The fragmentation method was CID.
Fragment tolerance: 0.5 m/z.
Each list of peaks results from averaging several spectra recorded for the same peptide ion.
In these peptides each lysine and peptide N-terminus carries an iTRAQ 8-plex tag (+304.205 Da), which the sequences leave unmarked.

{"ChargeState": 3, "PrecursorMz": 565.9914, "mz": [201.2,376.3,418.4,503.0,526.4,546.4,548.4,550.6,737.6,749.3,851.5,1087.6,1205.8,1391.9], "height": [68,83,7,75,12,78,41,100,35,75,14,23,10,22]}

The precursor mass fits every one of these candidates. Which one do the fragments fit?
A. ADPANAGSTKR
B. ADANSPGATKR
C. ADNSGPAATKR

C. Matches among the b and y ions: 2 for A, 3 for B and 5 for C.

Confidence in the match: 99%
Assigned peaks: b1 (376.3); y7++ (503.0); y8++ (546.4); b5 (749.3); y9 (1205.8)